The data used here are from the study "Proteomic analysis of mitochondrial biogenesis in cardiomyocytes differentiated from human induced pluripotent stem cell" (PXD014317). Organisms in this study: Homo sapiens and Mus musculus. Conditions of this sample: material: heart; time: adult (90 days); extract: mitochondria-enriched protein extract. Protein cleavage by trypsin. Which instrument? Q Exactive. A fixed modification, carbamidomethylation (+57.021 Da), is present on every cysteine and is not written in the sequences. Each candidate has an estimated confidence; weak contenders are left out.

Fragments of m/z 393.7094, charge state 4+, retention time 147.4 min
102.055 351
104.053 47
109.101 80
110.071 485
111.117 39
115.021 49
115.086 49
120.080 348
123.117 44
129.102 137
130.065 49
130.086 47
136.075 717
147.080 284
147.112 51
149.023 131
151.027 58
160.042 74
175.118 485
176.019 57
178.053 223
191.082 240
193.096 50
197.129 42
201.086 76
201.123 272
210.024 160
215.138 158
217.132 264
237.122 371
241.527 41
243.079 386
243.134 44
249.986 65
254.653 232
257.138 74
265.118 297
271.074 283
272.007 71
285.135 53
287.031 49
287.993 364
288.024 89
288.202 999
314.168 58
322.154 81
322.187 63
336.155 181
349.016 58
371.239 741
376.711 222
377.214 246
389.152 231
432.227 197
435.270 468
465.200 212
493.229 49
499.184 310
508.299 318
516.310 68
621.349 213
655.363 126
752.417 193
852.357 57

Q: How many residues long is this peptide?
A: 13 residues in total.

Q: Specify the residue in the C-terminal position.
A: Arginine, i.e. R.

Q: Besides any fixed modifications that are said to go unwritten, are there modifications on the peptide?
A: None.

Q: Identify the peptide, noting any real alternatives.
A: TYAEILEPFHPVR
Assignment confidence: high, 99%
Next best: -

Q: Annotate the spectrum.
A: 102.06 Imm-E; 110.07 Imm-H; 120.08 Imm-F; 136.08 Imm-Y; 175.12 y1; 197.13 PV internal; 201.09 AE internal; 215.14 EI-CO internal; 237.12 a2; 243.13 EI internal; 254.65 y4++; 257.14 FH-CO internal; 265.12 b2; 285.14 FH internal; 314.17 AEI internal; 336.16 b3; 371.24 y3; 376.71 y6++; 432.23 y7-H2O++; 465.20 b4; 508.30 y4; 655.36 y5; 752.42 y6

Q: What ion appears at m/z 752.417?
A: At m/z 752.417: y6, corresponding to the last 6 residues (PFHPVR), charge 1+.

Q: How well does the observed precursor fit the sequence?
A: By calculation the m/z is 393.7109, which means an error of -3.7 ppm.

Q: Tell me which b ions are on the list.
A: b2, b3 and b4.